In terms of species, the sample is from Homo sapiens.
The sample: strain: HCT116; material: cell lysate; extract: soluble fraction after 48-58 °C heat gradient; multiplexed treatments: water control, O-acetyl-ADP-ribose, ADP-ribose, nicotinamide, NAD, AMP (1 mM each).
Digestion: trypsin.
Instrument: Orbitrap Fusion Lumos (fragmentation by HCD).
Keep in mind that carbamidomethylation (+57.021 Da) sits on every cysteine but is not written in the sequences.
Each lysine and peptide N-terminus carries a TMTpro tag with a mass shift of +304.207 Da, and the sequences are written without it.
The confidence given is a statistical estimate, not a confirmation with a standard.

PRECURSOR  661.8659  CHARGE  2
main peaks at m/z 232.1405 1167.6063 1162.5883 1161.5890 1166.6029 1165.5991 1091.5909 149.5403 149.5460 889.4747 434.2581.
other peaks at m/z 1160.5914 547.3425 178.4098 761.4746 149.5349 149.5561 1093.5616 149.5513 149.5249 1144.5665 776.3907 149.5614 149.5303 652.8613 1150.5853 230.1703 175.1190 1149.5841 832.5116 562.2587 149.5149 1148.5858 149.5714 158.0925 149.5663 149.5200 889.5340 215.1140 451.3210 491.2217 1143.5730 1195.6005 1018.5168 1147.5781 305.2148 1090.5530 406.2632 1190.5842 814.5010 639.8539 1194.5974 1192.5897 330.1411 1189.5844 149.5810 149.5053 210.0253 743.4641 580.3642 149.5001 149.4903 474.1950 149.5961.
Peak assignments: y1-NH3 (158.0925), y1 (175.1190), y2-NH3 (215.1140), y2 (232.1405), whole tag (305.2148), y3-NH3 (330.1411), a1 (406.2632), b1 (434.2581), y5-NH3 (474.1950), y5 (491.2217), b2 (547.3425), y6 (562.2587), precursor-H2O++ (652.8613), b4-H2O (743.4641), b4 (761.4746), y8 (776.3907), b5-H2O (814.5010), b5 (832.5116), y9 (889.4747), b6 (889.5340), b8 (1091.5909)
Assignment: ELLTAGSDGR
P(correct): 99%
Elemental formula: C49[13C]7H96N14[15N]2O20 | Calculated monoisotopic mass: 1321.7162 Da | Intensity explained: 33% | Bond coverage: 7 of 9 | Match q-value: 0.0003 | Protein: NOP protein chaperone 1 (NOPCHAP1, Q8N5I9) | Protein positions: 28-37